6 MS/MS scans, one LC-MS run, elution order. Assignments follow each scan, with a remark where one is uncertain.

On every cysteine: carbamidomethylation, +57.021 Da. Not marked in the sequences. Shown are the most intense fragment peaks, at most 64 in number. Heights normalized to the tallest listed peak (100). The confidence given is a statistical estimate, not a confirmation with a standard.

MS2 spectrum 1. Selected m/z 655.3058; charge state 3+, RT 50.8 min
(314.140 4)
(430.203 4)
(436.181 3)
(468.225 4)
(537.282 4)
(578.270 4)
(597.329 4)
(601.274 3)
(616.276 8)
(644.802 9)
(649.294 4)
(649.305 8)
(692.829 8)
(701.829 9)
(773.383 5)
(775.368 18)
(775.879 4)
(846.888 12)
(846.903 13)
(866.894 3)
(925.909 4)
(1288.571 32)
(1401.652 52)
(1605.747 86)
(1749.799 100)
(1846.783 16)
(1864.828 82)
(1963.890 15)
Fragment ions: 1749.799 y15, 1605.747 y13, 1864.828 y16, 1401.652 y11, 1288.571 y10, 1963.890 prec, 846.888 y14^2, 649.294 prec-18^3, 601.274 y9^2, 866.894 y15-17^2
Likeliest peptide: VDGSGFLSCSELDRHER (99%)
Modified residues: only the fixed ones
Formula: C80H126N26O30S
Precursor mass error: +5.2 ppm
Neutral mass: 1962.896 Da

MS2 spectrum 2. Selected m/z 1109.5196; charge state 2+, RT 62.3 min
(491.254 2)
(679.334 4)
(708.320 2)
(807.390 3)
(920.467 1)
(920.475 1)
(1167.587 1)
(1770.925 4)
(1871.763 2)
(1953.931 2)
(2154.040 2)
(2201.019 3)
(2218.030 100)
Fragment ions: 2218.030 prec, 679.334 y7, 807.390 y8, 491.254 y5, 708.320 b6, 920.475 y9
Likeliest peptide: YTINSEDSAAM(ox)VIQSTSGATR (90%)
Modified residues: oxidation on M11
Formula: C90H148N26O37S
Precursor mass error: +1.2 ppm
Source protein: Baseplate (A0A6M4B767)
Neutral mass: 2217.025 Da

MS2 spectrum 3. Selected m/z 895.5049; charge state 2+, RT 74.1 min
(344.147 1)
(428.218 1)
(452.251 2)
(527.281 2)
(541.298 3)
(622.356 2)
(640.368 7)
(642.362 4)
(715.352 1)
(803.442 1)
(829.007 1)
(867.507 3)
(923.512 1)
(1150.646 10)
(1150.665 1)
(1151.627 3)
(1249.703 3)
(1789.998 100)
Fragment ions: 1789.998 prec, 1150.646 y10, 640.368 b7, 642.362 y6, 541.298 b6, 867.507 y8, 1249.703 y11, 622.356 b7-18, 923.512 b9, 428.218 b5, 803.442 y15^2
Likeliest peptide: LADAGLVPWPKPGELAR (90%)
Modified residues: none
Formula: C83H132N22O22
Precursor mass error: +3.7 ppm
Neutral mass: 1788.995 Da

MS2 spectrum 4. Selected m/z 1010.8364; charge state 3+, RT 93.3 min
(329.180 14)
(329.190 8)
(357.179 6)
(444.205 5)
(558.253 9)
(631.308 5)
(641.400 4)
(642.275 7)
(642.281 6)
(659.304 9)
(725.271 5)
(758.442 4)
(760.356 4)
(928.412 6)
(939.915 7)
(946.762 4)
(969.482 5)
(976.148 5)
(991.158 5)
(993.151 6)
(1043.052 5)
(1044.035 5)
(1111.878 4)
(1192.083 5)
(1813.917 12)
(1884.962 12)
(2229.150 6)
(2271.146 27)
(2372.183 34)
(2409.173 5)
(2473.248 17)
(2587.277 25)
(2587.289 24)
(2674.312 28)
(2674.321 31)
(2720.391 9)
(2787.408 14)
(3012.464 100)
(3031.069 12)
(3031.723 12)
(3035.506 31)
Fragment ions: 2372.183 y21, 2674.312 y24, 2271.146 y20, 2587.277 y23, 2473.248 y22, 2787.408 y25, 1813.917 y16, 1884.962 y17, 558.253 b6, 659.304 b7, 642.275 b7-17, 928.412 b9-18, 357.179 b4, 444.205 b5, 1043.052 y19^2, 631.308 a7, 2409.173 b23, 760.356 b8
Likeliest peptide: AGDISNTTWSLAAAYTLDAHTFTLAYQK (90%)
Modified residues: none
Formula: C137H204N34O44
Precursor mass error: +3.4 ppm
Neutral mass: 3029.487 Da

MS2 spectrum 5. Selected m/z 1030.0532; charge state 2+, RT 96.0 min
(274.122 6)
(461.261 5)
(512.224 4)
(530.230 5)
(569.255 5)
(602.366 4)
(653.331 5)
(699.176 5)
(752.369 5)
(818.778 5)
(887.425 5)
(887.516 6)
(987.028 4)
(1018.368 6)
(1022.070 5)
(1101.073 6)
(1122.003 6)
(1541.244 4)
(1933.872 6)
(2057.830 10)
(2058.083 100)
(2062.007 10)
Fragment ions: 274.122 b2, 887.425 b8, 530.230 b5, 512.224 b5-18, 602.366 y5
Likeliest peptide: SWQGAPIFITVEGANILSR (60%) / other (40%)
Neutral mass: 2058.092 Da

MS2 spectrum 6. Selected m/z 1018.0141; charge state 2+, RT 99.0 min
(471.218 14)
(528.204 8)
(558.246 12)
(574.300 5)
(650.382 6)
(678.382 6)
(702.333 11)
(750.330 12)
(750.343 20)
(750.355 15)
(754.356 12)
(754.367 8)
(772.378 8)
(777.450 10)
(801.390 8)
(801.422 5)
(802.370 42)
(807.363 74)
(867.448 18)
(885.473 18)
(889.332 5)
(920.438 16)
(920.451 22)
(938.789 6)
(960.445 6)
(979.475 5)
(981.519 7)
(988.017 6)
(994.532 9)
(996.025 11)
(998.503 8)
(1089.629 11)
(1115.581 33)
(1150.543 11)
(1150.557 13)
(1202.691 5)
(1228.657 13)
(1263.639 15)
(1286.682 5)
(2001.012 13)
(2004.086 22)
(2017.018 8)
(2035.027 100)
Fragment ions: 2035.027 prec, 807.363 y7, 1115.581 b11, 920.451 y8, 750.343 y6, 885.473 b9, 867.448 b9-18, 1263.639 y11, 471.218 b5, 1150.557 y10, 1228.657 b12, 558.246 b6, 998.503 b10-18, 754.367 b8-18, 772.378 b8
Likeliest peptide: NADGLSTLLMVLGPEEGYR (90%)
Modified residues: none
Formula: C88H143N23O30S
Precursor mass error: +2.2 ppm
Neutral mass: 2034.014 Da

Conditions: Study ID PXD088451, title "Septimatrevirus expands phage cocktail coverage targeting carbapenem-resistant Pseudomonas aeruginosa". Proteins extracted in SDT buffer at 95°C, FASP digestion with trypsin, peptides extracted with formic acid/acetonitrile into PEG-preloaded vials; nanoLC (RSLC, 2-column, 108 min) DDA on timsTOF HT. Protease: trypsin. Spectra from timsTOF HT.